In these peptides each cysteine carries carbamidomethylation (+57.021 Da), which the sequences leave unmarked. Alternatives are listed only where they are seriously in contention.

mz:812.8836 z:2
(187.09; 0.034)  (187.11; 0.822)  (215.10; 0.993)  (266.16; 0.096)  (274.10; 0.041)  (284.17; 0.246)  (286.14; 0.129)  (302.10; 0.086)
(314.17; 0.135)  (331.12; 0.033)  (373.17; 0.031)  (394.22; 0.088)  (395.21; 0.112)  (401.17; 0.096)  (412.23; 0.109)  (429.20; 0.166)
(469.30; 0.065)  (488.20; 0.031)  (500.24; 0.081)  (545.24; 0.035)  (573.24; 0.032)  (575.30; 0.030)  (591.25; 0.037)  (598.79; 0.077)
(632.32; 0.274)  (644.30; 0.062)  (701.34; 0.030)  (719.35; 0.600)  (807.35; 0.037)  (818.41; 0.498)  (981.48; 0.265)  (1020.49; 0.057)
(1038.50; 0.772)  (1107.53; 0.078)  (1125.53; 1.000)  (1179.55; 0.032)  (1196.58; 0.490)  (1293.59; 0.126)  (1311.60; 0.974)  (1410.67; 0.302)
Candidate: DVVDASGYVSGYQHK (confidence 99%)
Modified residues: none
Theoretical neutral mass: 1623.7529 Da
Precursor mass error: -0.2 ppm
Intensity explained: 95%
Protein match: Tubulin polymerization-promoting protein homolog (LOC113501280, A0A7E5WCP9)
Taxon: Trichoplusia ni
Residues the ladder does not order: D1-V2, H14-K15
Identified fragments: 1125.53: y10; 215.10: b2; 1311.60: y12; 187.11: a2; 1038.50: y9; 719.35: y6; 818.41: y7; 1196.58: y11; 1410.67: y13; 632.32: y5; 981.48: y8; 284.17: y2; 429.20: b4; 314.17: b3; 286.14: VDA internal; 1293.59: y12-H2O; 395.21: y3-NH3; 412.23: y3; 266.16: y2-H2O; 394.22: y3-H2O; 500.24: b5; 1107.53: y10-H2O; 598.79: y11²⁺; 644.30: b7; 1020.49: y9-H2O; 274.10: DAS internal; 807.35: b8; 331.12: DASG internal; 1179.55: y11-NH3; 373.17: VDAS internal; 575.30: y4; 701.34: y6-H2O

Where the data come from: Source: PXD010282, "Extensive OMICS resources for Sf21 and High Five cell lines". The study covers Spodoptera frugiperda and Trichoplusia ni. Sample conditions: strain: High Five; material: cells; extract: tryptic peptides, high pH reversed-phase prefractionated; method: MaxQuant Andromeda peak list, HCD FTMS. Digestion of the proteins employed trypsin. The peak lists were processed by MaxQuant, which moves fragments of known charge to their 1+ m/z.